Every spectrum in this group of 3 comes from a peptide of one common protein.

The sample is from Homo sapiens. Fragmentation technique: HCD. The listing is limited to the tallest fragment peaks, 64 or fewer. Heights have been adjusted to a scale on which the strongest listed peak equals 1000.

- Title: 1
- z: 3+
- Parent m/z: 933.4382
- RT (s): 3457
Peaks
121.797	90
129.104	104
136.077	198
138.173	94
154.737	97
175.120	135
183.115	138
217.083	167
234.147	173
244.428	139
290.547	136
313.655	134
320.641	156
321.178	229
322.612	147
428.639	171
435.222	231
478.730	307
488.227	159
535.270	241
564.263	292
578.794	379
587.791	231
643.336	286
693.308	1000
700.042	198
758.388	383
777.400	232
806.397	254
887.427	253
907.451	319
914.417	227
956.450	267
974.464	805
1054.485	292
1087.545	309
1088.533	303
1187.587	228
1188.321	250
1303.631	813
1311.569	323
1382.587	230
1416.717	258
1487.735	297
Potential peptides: {"RGSQTIDESLSELAEQM(ox)TIEENSSK": "99%"}
Interpreted peaks: 129.10 -> y1-H2O, 217.08 -> internal-ES, 234.15 -> y2, 321.18 -> y3, 435.22 -> y4, 478.73 -> b9-H2O^2, 535.27 -> b10-H2O^2, 564.26 -> y5, 578.79 -> b11-H2O^2, 587.79 -> b11^2, 693.31 -> y6, 758.39 -> b7, 806.40 -> y7, 887.43 -> b8, 907.45 -> y8, 956.45 -> y17^2, 974.46 -> b9, 1054.49 -> y9, 1087.55 -> b10, 1303.63 -> b12, 1311.57 -> y11, 1382.59 -> y12, 1416.72 -> b13, 1487.74 -> b14

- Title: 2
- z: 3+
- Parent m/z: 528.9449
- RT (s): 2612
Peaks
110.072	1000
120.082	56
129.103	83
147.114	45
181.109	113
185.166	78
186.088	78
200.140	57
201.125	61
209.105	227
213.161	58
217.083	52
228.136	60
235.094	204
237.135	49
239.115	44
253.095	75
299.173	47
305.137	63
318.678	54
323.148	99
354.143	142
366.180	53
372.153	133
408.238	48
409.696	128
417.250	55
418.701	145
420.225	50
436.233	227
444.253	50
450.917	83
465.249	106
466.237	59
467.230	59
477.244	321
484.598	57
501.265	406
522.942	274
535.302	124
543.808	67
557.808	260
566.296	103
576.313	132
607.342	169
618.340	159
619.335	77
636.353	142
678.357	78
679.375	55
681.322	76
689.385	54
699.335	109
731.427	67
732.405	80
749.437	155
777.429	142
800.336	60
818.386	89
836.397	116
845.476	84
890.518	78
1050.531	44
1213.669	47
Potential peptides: {"HANIVTLHDIVHTD": "99%"}
Interpreted peaks: 110.07 -> Imm-H, 181.11 -> a2, 185.17 -> internal-IV-CO, 186.09 -> internal-AN, 200.14 -> internal-NI-CO, 201.13 -> internal-VT, 209.11 -> b2, 213.16 -> internal-IV, 217.08 -> y2-H2O, 228.14 -> internal-NI, 235.09 -> y2, 237.14 -> internal-VH, 239.12 -> internal-HT, 253.10 -> internal-HD, 299.17 -> internal-ANI, 305.14 -> b3-H2O, 318.68 -> b6^2, 323.15 -> b3, 354.14 -> y3-H2O, 366.18 -> internal-LHD, 372.15 -> y3, 408.24 -> a4, 409.70 -> y7-H2O^2, 418.70 -> y7^2, 436.23 -> b4, 465.25 -> internal-HDIV, 466.24 -> y8-H2O^2, 467.23 -> internal-TLHD, 501.27 -> b9^2, 522.94 -> prec-H2O^3, 535.30 -> b5, 557.81 -> b10^2, 566.30 -> y5-H2O, 607.34 -> b11^2, 618.34 -> b6-H2O, 636.35 -> b6, 681.32 -> y6-H2O, 699.34 -> y6, 731.43 -> b7-H2O, 732.41 -> b7-NH3, 749.44 -> b7, 818.39 -> y7-H2O, 836.40 -> y7, 1050.53 -> y9, 1213.67 -> b11

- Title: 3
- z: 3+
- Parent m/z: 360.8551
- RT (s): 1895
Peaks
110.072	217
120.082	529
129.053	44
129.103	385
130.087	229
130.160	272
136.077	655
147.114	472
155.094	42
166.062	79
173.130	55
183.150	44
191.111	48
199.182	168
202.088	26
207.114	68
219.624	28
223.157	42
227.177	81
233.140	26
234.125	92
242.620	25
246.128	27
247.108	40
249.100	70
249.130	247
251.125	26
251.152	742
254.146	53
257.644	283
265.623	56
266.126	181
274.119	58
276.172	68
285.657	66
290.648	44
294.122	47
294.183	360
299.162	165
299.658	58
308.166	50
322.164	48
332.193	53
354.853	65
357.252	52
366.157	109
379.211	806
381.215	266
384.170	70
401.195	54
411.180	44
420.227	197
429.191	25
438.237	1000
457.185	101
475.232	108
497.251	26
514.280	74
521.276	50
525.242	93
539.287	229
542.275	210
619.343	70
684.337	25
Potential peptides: {"LHQYTGSFK": "99%"}
Interpreted peaks: 110.07 -> Imm-H, 120.08 -> Imm-F, 129.10 -> y1-H2O, 130.09 -> y1-NH3, 136.08 -> Imm-Y, 147.11 -> y1, 191.11 -> y3^2, 219.62 -> y4^2, 223.16 -> a2, 233.14 -> b2-H2O, 251.15 -> b2, 266.13 -> internal-HQ, 276.17 -> y2-H2O, 294.18 -> y2, 322.16 -> b5^2, 354.85 -> prec-H2O^3, 379.21 -> b3, 381.22 -> y3, 420.23 -> y4-H2O, 429.19 -> internal-HQY, 438.24 -> y4, 475.23 -> y8-H2O^2, 514.28 -> a4, 521.28 -> y5-H2O, 539.29 -> y5, 542.28 -> b4, 684.34 -> y6-H2O

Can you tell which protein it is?
Cyclin-dependent kinase 17 (CDK17, Q00537).

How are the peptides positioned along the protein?
RGSQTIDESLSELAEQMTIEENSSK (13-37), LHQYTGSFK (58-66), HANIVTLHDIVHTD (247-260).

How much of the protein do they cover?
Together they cover 48 out of 523 residues (9%).